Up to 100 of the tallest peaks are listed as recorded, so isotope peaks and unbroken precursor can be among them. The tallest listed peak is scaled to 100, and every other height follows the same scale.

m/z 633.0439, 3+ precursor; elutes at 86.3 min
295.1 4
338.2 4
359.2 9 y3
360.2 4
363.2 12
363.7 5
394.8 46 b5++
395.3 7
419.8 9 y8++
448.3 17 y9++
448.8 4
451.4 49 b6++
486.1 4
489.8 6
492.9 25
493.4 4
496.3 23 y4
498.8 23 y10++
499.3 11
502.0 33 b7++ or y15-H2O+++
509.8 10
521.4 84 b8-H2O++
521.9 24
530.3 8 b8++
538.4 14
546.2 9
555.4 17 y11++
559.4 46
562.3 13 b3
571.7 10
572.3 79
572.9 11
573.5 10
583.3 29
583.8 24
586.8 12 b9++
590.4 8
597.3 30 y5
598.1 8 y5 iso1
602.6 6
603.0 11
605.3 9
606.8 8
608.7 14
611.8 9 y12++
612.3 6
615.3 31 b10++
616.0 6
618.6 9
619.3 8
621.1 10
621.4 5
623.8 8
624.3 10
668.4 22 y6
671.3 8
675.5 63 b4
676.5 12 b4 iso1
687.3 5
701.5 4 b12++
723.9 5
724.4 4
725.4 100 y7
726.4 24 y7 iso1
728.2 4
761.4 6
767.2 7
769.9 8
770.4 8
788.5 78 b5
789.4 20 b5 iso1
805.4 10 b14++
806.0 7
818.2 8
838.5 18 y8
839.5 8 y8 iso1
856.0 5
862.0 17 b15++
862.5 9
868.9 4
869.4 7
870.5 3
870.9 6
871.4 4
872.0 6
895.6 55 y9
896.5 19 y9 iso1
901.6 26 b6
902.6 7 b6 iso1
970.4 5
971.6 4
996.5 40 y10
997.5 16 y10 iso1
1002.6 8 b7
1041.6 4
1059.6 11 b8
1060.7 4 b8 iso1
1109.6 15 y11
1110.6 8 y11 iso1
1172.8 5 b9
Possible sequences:
1. (tmtpro)-AGELILTGLGATHALR (99%)
Modifications: a TMTpro tag on the N-terminus; Chemical formula: C78[13C]7H146N22[15N]2O24; Monoisotopic mass: 1896.1117 Da; Mass error: -1.0 ppm; Matched intensity: 63%; Cleavages seen: 13 of 15; Species: Streptomyces formicae; Measured neutral mass: 1896.110 Da; Residues whose order the peaks leave open: A1-E3

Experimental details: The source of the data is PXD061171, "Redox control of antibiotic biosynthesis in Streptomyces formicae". The sample originates from Streptomyces formicae. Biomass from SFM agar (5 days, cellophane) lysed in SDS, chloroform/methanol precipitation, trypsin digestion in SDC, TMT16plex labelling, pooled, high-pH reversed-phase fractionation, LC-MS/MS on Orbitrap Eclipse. Sample conditions: material: whole-cell biomass; medium: SFM agar; time: 5 days growth. The proteins had been digested by trypsin. The instrument was Orbitrap Eclipse, and the fragmentation method was CID. MS2 resolution: low (0.5 m/z tolerance).